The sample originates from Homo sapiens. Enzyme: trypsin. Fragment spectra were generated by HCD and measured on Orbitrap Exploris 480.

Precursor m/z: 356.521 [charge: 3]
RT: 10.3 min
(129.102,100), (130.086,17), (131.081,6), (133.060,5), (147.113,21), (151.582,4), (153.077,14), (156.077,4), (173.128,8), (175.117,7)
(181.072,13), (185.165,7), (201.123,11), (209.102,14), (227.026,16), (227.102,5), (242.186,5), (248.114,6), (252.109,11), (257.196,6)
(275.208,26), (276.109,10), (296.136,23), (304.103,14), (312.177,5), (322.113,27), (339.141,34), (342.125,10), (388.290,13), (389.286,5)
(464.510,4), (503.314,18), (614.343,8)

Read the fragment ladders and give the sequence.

Neutral precursor mass: 1066.541 Da, from m/z 356.521 at charge 3+.

y ladder as read from the C-terminus, with water plus a proton (19.018) as the base:
y1 147.113: +128.095 = K
y2 275.208: +128.095 = K
y3 388.290: +113.082 = L/I
y4 503.314: +115.024 = D
The whole peptide (MH+) lies 564.23 above the last y ion, matching a gap of unknown composition

Reading from the N-terminal end, the b series starts at a proton (1.007):
b1 181.072: +180.065 = H with the terminal +43.01
b2 252.109: +71.037 = A
b3 339.141: +87.032 = S

From b 339.141, y 503.314 and the neutral mass: 226.10 = possibly E + P (order not shown)

Reading, N- to C-terminus: [+43.0058]-HAS<gap 226.10>DLKK (unresolved stretches are given as masses). Any L could be I.

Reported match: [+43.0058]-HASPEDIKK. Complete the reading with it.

226.10 = PE (calculated 226.095)
Total: 1066.541 Da calculated, 1066.541 Da from the precursor.

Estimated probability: 0.90
Labelled peaks: {"147.11": "y1", "275.21": "y2", "388.29": "y3", "503.31": "y4", "181.07": "b1", "252.11": "b2", "339.14": "b3", "129.10": "y1-H2O", "130.09": "y1-NH3", "257.20": "y2-H2O", "614.34": "y5-H2O", "153.08": "a1"}